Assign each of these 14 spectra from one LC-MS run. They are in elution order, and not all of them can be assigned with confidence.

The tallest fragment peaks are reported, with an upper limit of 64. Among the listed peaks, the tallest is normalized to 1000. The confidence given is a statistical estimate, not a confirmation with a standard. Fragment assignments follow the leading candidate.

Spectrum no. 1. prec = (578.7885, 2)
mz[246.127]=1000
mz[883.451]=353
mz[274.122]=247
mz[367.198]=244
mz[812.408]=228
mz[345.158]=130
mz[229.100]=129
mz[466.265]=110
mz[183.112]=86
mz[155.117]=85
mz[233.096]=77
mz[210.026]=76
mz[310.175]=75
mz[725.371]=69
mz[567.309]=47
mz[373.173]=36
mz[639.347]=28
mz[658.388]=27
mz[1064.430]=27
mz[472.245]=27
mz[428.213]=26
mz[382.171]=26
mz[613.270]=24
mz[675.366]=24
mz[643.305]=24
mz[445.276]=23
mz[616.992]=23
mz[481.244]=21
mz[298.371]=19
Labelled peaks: 246.127 -> a(2) | 274.122 -> b(2) | 310.175 -> y(2) | 345.158 -> b(3) | 367.198 -> y(3) | 466.265 -> y(4) | 567.309 -> y(5) | 725.371 -> y(7) | 812.408 -> y(8) | 883.451 -> y(9)
First choice: C(cam)LASSATVGYK
Probability correct: 0.99
Protein's organism: Salmo salar
Residues the ladder does not order: C1-L2, S5-A6, Y10-K11

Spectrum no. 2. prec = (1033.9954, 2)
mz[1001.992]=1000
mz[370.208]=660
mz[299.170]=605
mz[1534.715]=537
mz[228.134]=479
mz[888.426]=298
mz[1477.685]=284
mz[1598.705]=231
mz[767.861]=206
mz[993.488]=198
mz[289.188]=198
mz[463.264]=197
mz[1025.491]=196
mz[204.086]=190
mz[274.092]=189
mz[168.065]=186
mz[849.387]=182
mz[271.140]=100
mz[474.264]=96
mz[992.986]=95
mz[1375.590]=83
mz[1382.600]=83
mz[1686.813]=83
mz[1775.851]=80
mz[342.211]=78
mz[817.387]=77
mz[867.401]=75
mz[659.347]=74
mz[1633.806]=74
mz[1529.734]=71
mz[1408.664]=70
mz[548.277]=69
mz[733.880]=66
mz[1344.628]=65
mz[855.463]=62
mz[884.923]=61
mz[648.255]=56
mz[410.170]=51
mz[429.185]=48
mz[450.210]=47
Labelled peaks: 228.134 -> b(2) | 271.140 -> internal QAA | 289.188 -> y(3) | 299.170 -> b(3) | 342.211 -> a(4) | 370.208 -> b(4) | 474.264 -> y(5) | 659.347 -> y(7) | 849.387 -> y(17)(2+) | 867.401 -> y(9) | 884.923 -> y(18)(2+) | 1001.992 -> precursor-CH4SO(2+) | 1025.491 -> precursor-NH3(2+) | 1408.664 -> b(14) | 1477.685 -> y(15)-CH4SO | 1534.715 -> y(16)-CH4SO | 1598.705 -> y(16) | 1775.851 -> y(19)-CH4SO
First choice: VQAAVGPM(ox)TESLGEGQGQAAK with a sodium ion in place of a proton (+21.982 Da); the site is not settled
Probability correct: 0.40

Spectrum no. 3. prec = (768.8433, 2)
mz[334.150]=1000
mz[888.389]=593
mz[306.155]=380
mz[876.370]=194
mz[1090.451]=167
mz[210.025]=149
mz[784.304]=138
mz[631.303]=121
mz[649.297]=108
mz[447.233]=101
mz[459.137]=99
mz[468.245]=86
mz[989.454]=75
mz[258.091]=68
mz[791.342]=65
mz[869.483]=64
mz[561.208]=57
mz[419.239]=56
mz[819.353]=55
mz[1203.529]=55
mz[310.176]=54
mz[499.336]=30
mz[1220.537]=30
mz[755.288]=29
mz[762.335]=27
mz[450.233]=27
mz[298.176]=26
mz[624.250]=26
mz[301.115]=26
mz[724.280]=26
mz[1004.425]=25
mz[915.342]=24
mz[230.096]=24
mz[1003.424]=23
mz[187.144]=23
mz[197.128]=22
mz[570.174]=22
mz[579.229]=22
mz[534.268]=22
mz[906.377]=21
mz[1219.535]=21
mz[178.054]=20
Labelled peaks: 230.096 -> internal PC(cam)-CO | 258.091 -> internal PC(cam) | 306.155 -> a(3) | 310.176 -> y(2) | 334.150 -> b(3) | 419.239 -> a(4) | 447.233 -> b(4) | 450.233 -> y(4)-H2O | 468.245 -> y(4) | 534.268 -> b(5) | 631.303 -> y(5) | 649.297 -> b(6) | 791.342 -> y(6) | 888.389 -> y(7) | 906.377 -> b(8) | 1003.424 -> y(8) | 1004.425 -> y(8)+i | 1090.451 -> y(9) | 1203.529 -> y(10)
First choice: VN(-nh3)HISDPC(cam)YGTYK
Probability correct: 0.70

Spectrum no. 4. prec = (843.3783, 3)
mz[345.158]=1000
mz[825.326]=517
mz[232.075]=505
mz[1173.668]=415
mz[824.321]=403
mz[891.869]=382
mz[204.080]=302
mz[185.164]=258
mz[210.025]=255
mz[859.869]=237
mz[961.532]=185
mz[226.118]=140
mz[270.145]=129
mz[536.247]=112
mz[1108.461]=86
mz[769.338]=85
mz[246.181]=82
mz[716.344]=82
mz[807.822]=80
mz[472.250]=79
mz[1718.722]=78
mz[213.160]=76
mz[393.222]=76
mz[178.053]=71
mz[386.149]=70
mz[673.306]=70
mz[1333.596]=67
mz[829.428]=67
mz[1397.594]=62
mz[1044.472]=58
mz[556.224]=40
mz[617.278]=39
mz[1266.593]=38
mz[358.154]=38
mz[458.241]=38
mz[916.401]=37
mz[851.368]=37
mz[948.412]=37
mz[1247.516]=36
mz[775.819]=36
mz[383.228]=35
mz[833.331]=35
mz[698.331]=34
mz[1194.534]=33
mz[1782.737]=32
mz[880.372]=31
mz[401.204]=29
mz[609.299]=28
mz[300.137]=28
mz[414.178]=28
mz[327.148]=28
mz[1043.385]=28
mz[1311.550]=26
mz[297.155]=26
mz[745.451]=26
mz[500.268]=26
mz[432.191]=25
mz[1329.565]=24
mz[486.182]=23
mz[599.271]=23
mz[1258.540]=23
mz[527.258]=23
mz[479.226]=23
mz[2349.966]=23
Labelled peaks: 204.080 -> a(2) | 226.118 -> internal PAG | 232.075 -> b(2) | 327.148 -> b(3)-H2O | 345.158 -> b(3) | 386.149 -> internal PAGC(cam) | 458.241 -> b(4) | 472.250 -> y(5)-CH4SO | 479.226 -> y(4) | 527.258 -> b(5)-H2O | 536.247 -> y(5) | 673.306 -> y(6) | 769.338 -> y(7)-CH4SO | 775.819 -> y(14)-CH4SO(2+) | 807.822 -> y(14)(2+) | 833.331 -> y(7) | 859.869 -> y(16)-CH4SO(2+) | 891.869 -> y(16)(2+) | 948.412 -> y(17)(2+) | 1108.461 -> y(9) | 1333.596 -> y(12)-CH4SO | 1397.594 -> y(12) | 1718.722 -> y(16)-CH4SO | 1782.737 -> y(16)
First choice: C(cam)ALISSIPAGC(cam)STTFQC(cam)HGM(ox)QGK isolated at M+1
Probability correct: 0.99
Protein's organism: Salmo salar
Residues the ladder does not order: C1-A2, P8-A9, G10-C11, S12-T14, F15-Q16, M20-K23

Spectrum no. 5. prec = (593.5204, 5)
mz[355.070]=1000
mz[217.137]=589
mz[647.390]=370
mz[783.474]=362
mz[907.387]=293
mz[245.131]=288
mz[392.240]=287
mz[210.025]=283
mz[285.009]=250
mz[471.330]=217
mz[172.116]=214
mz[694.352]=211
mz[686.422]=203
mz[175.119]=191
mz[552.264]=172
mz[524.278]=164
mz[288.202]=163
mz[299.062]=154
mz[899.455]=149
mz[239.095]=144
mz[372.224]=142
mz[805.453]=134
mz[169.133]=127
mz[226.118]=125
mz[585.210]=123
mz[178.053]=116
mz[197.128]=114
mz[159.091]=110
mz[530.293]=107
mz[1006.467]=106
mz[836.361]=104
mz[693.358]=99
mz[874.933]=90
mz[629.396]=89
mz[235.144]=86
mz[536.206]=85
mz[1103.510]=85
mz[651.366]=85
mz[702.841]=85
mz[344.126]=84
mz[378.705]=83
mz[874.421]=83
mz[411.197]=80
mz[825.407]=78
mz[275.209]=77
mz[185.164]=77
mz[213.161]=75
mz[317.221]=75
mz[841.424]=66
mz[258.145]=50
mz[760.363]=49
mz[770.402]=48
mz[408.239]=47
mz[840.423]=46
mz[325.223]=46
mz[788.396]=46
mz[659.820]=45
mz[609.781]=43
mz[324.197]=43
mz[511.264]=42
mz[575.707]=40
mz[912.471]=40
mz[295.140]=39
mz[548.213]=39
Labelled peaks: 159.091 -> immonium W | 217.137 -> a(2) | 226.118 -> internal APG | 245.131 -> b(2) | 258.145 -> internal ASV | 275.209 -> y(2) | 325.223 -> internal PVK | 392.240 -> y(8)(2+) | 471.330 -> y(4) | 629.396 -> y(6) | 686.422 -> y(7) | 783.474 -> y(8)
First choice: MLVVYPQTKAYFSHWASVAPGSAPVKK isolated at M+1
Probability correct: 0.60

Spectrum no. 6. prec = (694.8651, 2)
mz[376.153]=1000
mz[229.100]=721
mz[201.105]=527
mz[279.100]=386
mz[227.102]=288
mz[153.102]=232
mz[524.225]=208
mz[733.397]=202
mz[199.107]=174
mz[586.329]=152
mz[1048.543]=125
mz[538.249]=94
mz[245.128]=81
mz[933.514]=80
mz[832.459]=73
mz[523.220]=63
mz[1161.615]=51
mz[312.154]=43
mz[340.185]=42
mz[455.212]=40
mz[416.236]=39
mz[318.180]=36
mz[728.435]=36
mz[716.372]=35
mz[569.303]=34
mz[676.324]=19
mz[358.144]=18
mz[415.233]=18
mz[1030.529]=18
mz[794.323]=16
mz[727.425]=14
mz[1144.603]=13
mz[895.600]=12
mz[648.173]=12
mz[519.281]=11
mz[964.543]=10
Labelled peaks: 199.107 -> a(2) | 227.102 -> b(2) | 340.185 -> b(3) | 1030.529 -> y(9)-H2O | 1048.543 -> y(9) | 1144.603 -> y(10)-NH3 | 1161.615 -> y(10)
First choice: EPLEARLSTSER isolated at M+1
Probability correct: 0.40

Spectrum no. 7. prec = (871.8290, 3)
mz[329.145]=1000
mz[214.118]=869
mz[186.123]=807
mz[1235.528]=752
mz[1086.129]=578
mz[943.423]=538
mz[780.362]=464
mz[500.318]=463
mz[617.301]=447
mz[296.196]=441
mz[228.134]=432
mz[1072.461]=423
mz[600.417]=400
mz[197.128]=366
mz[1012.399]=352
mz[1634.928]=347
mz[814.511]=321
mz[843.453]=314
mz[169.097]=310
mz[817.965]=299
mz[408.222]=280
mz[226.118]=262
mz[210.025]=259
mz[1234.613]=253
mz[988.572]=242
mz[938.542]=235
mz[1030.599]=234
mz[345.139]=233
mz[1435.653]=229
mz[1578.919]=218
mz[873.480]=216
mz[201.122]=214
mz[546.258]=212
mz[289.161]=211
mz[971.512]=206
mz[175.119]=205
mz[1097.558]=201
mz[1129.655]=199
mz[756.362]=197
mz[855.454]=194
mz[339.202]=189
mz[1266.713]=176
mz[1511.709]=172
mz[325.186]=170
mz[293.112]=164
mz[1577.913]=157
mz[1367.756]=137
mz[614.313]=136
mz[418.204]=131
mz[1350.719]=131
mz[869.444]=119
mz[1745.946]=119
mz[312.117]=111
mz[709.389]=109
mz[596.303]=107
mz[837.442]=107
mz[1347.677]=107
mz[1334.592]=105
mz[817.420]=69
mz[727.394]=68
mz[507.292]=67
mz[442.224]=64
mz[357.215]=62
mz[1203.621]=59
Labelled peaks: 186.123 -> a(2) | 214.118 -> b(2) | 296.196 -> internal PVV | 312.117 -> b(3)-NH3 | 329.145 -> b(3) | 442.224 -> b(4) | 600.417 -> y(5) | 814.511 -> y(7) | 817.965 -> y(15)(2+) | 873.480 -> y(16)-NH3(2+) | 938.542 -> y(17)(2+) | 1030.599 -> y(9) | 1086.129 -> y(20)(2+) | 1129.655 -> y(10) | 1266.713 -> y(11) | 1350.719 -> y(12)-NH3 | 1367.756 -> y(12) | 1577.913 -> y(14) | 1578.919 -> y(14)+i | 1634.928 -> y(15) | 1745.946 -> y(16)-NH3
First choice: NVDLPVVLQGPITHVTDVDAILRK isolated at M+1
Probability correct: 0.99
Protein's organism: Salmo salar
Residues the ladder does not order: N1-V2, P5-V7, L8-Q9, P11-I12, T16-D17, V18-D19, A20-K24

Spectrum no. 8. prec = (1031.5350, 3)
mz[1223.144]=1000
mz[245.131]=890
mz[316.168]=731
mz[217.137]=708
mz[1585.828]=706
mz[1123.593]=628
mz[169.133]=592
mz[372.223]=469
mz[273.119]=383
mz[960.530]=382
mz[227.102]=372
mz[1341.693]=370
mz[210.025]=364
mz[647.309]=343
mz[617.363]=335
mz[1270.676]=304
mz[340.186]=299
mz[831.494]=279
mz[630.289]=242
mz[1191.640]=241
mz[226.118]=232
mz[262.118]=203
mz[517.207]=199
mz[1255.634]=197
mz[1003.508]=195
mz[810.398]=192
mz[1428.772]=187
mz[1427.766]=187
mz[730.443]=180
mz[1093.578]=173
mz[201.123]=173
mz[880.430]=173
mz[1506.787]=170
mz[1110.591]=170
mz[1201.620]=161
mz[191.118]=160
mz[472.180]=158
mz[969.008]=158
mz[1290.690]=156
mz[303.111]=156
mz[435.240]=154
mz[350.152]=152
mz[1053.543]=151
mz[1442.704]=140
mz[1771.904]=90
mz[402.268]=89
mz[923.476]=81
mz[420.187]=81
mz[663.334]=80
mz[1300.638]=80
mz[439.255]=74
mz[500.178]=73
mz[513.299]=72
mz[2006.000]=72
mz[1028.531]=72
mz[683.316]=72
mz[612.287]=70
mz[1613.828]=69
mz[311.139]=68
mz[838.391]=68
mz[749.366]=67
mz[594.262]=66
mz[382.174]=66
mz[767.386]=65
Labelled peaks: 273.119 -> b(3) | 372.223 -> y(3) | 420.187 -> b(4) | 517.207 -> b(5)-NH3 | 630.289 -> b(6)-NH3 | 647.309 -> b(6) | 1003.508 -> y(17)(2+) | 1191.640 -> y(10) | 1270.676 -> y(22)-NH3(2+) | 1290.690 -> y(11) | 1300.638 -> b(23)-H2O(2+) | 1427.766 -> y(12) | 1428.772 -> y(12)+i | 1613.828 -> y(13) | 1771.904 -> y(15) | 2006.000 -> y(17)
First choice: SGQFNLPEIVSFGTWHVVTRFQSTPQK isolated at M+2
Probability correct: 0.90
Residues the ladder does not order: S1-Q3, N5-L6, P7-V10, S11-F12, G13-T14, V18-T24, P25-K27

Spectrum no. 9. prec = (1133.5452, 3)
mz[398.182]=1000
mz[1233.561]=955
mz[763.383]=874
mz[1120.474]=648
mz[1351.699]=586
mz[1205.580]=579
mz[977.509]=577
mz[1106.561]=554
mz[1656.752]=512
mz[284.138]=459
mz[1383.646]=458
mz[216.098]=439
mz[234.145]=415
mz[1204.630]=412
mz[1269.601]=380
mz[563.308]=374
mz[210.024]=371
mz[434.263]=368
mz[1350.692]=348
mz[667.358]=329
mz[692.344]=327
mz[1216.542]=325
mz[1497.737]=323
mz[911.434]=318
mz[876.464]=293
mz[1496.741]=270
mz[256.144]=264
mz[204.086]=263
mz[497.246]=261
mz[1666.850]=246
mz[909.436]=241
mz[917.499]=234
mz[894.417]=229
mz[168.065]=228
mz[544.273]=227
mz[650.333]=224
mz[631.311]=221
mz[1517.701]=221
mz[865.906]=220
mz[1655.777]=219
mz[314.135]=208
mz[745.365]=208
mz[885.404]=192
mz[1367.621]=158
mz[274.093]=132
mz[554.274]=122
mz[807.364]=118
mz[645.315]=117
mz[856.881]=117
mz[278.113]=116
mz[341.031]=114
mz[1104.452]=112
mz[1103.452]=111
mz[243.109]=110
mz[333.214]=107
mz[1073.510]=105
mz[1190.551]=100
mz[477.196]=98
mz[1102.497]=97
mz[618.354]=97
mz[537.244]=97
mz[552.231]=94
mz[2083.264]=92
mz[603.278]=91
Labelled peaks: 216.098 -> b(2) | 234.145 -> y(2) | 256.144 -> internal PW-CO | 278.113 -> internal YN | 284.138 -> internal PW | 333.214 -> y(3) | 434.263 -> y(4) | 552.231 -> b(9)-NH3(2+) | 563.308 -> y(5) | 692.344 -> y(6) | 745.365 -> y(7)-H2O | 763.383 -> y(7) | 807.364 -> b(13)-H2O(2+) | 856.881 -> b(14)-H2O(2+) | 865.906 -> b(14)(2+) | 876.464 -> y(8) | 885.404 -> b(15)-H2O(2+) | 894.417 -> b(15)(2+) | 977.509 -> y(9) | 1103.452 -> b(9)-NH3 | 1104.452 -> b(9)-NH3+i | 1106.561 -> y(10) | 1120.474 -> b(9) | 1216.542 -> b(10)-NH3 | 1233.561 -> b(10) | 1269.601 -> y(11) | 1383.646 -> y(12) | 1496.741 -> y(13) | 1497.737 -> y(13)+i | 1666.850 -> y(15)
First choice: NTNNNEYNRLPWN(deam)VGLLNYETIAEETVSK isolated at M+2
Probability correct: 0.90
Protein's organism: Salmo salar
Residues the ladder does not order: N1-T2, N3-R9, P11-V14, S28-K29

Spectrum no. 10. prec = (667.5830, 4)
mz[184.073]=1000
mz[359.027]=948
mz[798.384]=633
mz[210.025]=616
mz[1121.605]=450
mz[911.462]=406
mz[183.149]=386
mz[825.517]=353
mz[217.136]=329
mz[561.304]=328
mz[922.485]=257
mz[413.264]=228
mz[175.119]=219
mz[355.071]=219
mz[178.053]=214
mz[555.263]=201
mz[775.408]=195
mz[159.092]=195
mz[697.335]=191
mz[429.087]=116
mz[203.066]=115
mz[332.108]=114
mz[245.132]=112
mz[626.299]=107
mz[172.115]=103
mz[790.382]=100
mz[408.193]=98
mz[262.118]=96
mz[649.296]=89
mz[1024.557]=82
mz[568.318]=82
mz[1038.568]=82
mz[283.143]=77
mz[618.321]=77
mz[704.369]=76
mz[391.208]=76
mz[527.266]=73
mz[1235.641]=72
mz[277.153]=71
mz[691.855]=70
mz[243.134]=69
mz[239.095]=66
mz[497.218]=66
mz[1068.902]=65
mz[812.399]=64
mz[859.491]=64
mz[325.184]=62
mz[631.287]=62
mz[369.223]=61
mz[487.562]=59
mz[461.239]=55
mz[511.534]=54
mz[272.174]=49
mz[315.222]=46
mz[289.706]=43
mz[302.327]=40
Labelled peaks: 159.092 -> immonium W | 175.119 -> y(1) | 217.136 -> a(2) | 245.132 -> b(2) | 325.184 -> internal NPL | 332.108 -> internal SDE | 408.193 -> b(3) | 497.218 -> internal YFW | 527.266 -> a(4) | 555.263 -> b(4) | 561.304 -> y(10)(2+) | 618.321 -> y(11)(2+) | 626.299 -> y(5) | 691.855 -> y(12)(2+) | 697.335 -> y(6) | 798.384 -> y(7) | 911.462 -> y(8) | 1024.557 -> y(9) | 1121.605 -> y(10) | 1235.641 -> y(11)
First choice: MLYFWISDEVFNPLITAAHQDR isolated at M+1
Probability correct: 0.99
Protein's organism: Salmo salar
Residues the ladder does not order: M1-L2, W5-V10, A18-D21

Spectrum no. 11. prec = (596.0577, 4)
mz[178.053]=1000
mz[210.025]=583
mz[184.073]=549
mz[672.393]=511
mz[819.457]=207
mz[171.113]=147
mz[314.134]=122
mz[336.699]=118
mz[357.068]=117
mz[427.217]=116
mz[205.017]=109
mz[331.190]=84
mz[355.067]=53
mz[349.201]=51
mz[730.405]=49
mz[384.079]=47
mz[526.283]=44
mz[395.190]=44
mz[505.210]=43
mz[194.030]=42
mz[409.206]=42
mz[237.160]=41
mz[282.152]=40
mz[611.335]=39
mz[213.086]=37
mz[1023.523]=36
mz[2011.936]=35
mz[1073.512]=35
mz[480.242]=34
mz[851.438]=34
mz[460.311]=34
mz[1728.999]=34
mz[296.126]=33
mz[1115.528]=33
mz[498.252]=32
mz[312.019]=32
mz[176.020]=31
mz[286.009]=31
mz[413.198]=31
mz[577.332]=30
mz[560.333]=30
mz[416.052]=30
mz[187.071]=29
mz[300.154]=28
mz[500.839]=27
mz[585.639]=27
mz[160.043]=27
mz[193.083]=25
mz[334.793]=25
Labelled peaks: 171.113 -> b(2) | 300.154 -> b(3) | 314.134 -> internal PDT | 336.699 -> y(6)(2+) | 413.198 -> internal PDTV | 427.217 -> internal EPTV | 460.311 -> y(4) | 480.242 -> b(5)-H2O | 498.252 -> b(5) | 526.283 -> internal PDTVL | 611.335 -> internal PTVEAL | 672.393 -> y(6) | 819.457 -> y(7)
First choice: GLEPTVEALFGENGFFPDTVLK isolated at M+1
Probability correct: 0.80
Could also be: GLEPTVEALFGEN(deam)GFFPDTVLK (prob. 0.05)
The 1 Da shift has two readings: isotope or deamidation.

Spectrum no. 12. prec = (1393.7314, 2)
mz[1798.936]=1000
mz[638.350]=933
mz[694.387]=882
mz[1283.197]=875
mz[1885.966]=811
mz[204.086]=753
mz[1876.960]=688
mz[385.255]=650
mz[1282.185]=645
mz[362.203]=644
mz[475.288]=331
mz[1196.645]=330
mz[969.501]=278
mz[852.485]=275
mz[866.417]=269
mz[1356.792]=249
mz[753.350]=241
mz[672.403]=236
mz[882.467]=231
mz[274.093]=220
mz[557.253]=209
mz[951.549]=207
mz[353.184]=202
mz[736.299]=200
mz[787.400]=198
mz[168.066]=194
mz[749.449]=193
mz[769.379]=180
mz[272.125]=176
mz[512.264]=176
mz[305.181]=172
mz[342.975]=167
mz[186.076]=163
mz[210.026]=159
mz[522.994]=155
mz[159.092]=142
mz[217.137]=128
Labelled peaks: 305.181 -> y(3) | 362.203 -> y(4) | 475.288 -> y(5) | 638.350 -> y(6) | 769.379 -> b(7)-H2O | 787.400 -> b(7) | 852.485 -> y(8) | 882.467 -> b(8)-H2O | 951.549 -> y(9) | 969.501 -> b(9)-H2O | 1798.936 -> y(17) | 1885.966 -> y(18)
First choice: QKDSNTLLSPMNTFGSLVTLYLGASK isolated at M+1
Probability correct: 0.90
Protein's organism: Salmo salar
Residues the ladder does not order: Q1-L7, P10-L17, T19-L20, A24-K26

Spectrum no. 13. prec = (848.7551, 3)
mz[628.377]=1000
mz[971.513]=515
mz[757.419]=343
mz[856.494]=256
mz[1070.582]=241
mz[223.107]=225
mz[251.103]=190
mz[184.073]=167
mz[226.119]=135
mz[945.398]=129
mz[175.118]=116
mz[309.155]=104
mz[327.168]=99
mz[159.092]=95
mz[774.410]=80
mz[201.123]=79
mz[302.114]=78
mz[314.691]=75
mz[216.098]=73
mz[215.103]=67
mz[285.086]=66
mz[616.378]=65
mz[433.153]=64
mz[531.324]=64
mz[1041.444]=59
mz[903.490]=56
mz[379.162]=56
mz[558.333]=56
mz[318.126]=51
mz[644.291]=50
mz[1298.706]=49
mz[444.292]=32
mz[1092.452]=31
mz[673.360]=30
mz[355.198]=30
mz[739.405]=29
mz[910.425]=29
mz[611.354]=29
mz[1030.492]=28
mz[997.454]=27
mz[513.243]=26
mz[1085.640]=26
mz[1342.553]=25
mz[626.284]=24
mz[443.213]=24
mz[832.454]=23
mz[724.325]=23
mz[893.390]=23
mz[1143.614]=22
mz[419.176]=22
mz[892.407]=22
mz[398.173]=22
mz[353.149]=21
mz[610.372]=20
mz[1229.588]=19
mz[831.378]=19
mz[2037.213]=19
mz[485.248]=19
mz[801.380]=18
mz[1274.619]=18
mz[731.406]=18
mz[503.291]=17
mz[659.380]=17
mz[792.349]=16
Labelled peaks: 159.092 -> immonium W | 175.118 -> y(1) | 215.103 -> internal VD | 223.107 -> a(2) | 226.119 -> internal PQ | 251.103 -> b(2) | 309.155 -> internal PQT-H2O | 314.691 -> y(6)(2+) | 318.126 -> internal WM | 327.168 -> internal PQT | 355.198 -> internal PSGL | 398.173 -> b(3) | 419.176 -> internal TWM | 443.213 -> internal DIVD | 444.292 -> y(4) | 513.243 -> internal PQTW | 531.324 -> y(5) | 610.372 -> y(6)-H2O | 611.354 -> y(6)-NH3 | 628.377 -> y(6) | 724.325 -> b(6) | 739.405 -> y(7)-H2O | 757.419 -> y(7) | 856.494 -> y(8) | 892.407 -> b(7)-H2O | 893.390 -> b(7)-NH3 | 971.513 -> y(9) | 1041.444 -> b(8) | 1070.582 -> y(10) | 1298.706 -> y(12)
First choice: SYFPQTWMW(ox)DIVDVEPSGLVR isolated at M+3
Probability correct: 0.60
Could also be: SYFPQTWM(ox)WDIVDVEPSGLVR isolated at M+3 (prob. 0.30)
The peaks do not settle the modification site.
Protein's organism: Salmo salar

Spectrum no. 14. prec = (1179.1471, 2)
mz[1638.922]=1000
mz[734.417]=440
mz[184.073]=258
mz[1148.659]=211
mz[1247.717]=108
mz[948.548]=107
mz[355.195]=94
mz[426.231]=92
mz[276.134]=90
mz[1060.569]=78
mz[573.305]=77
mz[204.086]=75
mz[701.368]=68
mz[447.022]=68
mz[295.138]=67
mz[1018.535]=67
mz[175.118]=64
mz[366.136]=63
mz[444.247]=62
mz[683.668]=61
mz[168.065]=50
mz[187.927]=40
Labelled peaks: 175.118 -> y(1) | 276.134 -> internal FQ | 355.195 -> b(4)-H2O | 426.231 -> b(5)-H2O | 444.247 -> b(5) | 573.305 -> b(6)-H2O | 701.368 -> b(7)-H2O | 734.417 -> y(6) | 948.548 -> y(8) | 1148.659 -> y(10) | 1247.717 -> y(11) | 1638.922 -> y(14)
First choice: TGLTAFQPFFVSLTLPYSVIR
Probability correct: 0.90
Residues the ladder does not order: T1-A5, F6-Q7, P8-F10, S12-L13, T14-L15, P16-I20

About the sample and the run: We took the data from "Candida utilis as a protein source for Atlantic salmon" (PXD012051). Biological source: Salmo salar. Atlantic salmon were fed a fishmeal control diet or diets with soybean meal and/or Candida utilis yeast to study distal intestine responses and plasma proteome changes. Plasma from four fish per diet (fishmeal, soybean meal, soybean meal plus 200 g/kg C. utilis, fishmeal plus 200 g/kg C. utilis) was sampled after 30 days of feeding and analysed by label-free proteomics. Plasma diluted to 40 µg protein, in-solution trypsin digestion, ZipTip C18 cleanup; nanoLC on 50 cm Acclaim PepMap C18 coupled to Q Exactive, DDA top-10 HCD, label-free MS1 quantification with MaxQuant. Experimental condition: material: blood plasma. Proteins were subjected to digestion with trypsin. Acquired on Q Exactive.